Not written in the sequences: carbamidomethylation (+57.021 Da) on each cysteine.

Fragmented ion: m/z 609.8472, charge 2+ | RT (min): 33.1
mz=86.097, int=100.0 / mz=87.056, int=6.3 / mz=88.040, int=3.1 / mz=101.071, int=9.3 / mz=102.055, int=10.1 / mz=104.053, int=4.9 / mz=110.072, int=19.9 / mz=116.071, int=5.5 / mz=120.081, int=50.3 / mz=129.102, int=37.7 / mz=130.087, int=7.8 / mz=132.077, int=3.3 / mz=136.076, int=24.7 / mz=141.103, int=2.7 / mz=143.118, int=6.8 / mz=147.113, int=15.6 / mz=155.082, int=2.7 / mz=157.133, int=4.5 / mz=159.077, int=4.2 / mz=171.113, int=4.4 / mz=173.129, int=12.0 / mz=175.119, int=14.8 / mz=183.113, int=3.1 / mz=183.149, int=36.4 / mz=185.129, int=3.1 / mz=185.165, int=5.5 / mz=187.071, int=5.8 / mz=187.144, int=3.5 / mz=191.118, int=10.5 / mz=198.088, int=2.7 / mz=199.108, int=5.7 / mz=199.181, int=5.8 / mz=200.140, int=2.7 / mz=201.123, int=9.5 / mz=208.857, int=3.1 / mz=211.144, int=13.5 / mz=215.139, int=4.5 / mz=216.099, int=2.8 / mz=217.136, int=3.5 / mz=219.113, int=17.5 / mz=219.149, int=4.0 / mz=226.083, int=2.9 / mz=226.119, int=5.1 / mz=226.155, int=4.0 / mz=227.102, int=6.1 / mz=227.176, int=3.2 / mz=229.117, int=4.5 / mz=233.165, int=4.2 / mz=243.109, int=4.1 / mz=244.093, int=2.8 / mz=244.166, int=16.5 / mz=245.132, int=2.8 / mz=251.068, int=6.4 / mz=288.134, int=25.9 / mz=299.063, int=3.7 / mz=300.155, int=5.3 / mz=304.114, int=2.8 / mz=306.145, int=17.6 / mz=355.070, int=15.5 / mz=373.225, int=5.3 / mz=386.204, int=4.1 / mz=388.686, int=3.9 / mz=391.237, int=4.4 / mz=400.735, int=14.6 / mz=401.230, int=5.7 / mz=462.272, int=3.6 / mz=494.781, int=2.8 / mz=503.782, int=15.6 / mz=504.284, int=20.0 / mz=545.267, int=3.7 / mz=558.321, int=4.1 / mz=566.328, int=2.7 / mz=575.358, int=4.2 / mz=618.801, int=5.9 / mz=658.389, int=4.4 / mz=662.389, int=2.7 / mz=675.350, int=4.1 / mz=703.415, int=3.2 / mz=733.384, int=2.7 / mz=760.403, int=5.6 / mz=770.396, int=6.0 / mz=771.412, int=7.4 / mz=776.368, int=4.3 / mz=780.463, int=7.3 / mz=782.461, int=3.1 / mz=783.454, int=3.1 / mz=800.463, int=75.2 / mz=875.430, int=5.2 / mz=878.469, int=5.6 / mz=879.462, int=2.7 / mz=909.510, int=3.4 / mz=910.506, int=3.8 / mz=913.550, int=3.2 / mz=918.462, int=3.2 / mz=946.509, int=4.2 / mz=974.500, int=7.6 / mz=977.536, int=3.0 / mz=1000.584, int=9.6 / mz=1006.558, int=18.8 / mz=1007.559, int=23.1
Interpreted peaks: 86.097: immonium L/I | 101.071: immonium Q | 120.081: immonium F | 175.119: y1 | 191.118: a2 | 219.113: b2 | 288.134: b3-18 | 306.145: b3 | 400.735: y7(2+) | 462.272: y4 | 558.321: y5-17 | 575.358: y5 | 703.415: y6 | 782.461: y7-18 | 800.463: y7 | 913.550: y8 | 1000.584: y9
Leading candidate: FASIPQLTVSR [0.99]
Modified residues: none; Molecular formula: C55H91N15O16; Mass error: +2.5 ppm; Explained intensity: 39%; Backbone bonds with an ion: 7 of 10; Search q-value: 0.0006; Protein match: START domain-containing protein (pdam_00021868, A0A3M6UZP9); Position in protein: 211-221; Order taken from the database: F1-A2, T8-S10

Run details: The sample was sourced from Pocillopora acuta. Experimental condition: material: whole larvae (pool of 10); time: planula larva. The sample was digested using trypsin. Run on Q Exactive HF, fragmented with HCD.